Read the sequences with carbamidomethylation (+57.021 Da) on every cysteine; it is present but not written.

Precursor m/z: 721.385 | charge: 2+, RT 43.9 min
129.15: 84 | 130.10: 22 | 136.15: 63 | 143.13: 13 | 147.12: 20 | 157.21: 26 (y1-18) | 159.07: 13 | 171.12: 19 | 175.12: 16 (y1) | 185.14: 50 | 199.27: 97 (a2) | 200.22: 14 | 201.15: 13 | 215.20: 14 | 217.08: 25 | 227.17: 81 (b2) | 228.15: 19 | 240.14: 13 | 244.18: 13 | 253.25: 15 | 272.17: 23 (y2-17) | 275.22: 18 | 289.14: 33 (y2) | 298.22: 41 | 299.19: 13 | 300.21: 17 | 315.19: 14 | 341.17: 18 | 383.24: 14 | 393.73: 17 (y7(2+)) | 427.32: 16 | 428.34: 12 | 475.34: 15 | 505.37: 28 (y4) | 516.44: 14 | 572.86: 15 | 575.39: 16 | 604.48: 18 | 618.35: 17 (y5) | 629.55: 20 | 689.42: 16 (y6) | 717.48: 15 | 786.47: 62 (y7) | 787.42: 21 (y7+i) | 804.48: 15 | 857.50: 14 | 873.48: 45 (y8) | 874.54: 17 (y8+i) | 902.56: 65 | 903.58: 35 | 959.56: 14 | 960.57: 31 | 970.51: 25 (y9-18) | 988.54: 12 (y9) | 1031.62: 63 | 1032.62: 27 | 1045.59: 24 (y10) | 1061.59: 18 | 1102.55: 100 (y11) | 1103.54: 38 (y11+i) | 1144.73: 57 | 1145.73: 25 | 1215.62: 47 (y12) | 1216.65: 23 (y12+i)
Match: LLLGGDSPAITDNR
Confidence: 99%
Also possible: -
Formula: C61H104N18O22
Theoretical neutral mass: 1440.7573 Da
Explained intensity: 42%

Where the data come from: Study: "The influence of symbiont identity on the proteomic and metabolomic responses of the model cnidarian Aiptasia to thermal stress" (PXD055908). Material from Exaiptasia diaphana was analysed. Sample conditions: material: host tissue fraction (symbionts removed). The protease used was trypsin. Instrument: Orbitrap Fusion Lumos (fragmentation by HCD). Fragment m/z values are accurate only to about 0.5.